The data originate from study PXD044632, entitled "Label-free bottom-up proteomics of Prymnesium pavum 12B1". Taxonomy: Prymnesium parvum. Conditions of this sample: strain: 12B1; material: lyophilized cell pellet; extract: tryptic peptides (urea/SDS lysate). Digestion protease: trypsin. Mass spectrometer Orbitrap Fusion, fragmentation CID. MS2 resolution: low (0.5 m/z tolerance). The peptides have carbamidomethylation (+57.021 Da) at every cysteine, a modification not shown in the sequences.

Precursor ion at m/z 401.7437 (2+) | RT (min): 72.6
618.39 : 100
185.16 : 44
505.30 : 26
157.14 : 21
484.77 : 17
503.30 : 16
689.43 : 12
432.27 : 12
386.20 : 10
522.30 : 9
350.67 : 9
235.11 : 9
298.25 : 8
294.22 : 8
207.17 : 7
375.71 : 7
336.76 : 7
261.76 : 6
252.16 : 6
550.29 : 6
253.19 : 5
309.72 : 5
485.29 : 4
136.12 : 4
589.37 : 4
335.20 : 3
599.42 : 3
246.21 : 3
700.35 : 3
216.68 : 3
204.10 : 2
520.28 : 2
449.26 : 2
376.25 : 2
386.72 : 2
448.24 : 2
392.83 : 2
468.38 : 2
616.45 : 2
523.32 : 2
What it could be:
- LALGLMGK: 99%
Monoisotopic mass: 801.4782 Da
Precursor error: -6.7 ppm
Explained intensity: 58%
Cleavages seen: 6 of 7
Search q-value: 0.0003
Organism: Prymnesium parvum
Residues whose order the peaks leave open: G7-K8
Matched peaks:
- y2, 204.10
- y3, 335.20
- y4, 448.24
- y5, 505.30
- y6, 618.39
- y6^2, 309.72
- y7, 689.43
- b2, 185.16
- b3, 298.25
- b5, 468.38
- b6, 599.42
- a2, 157.14
- prec-H2O^2, 392.83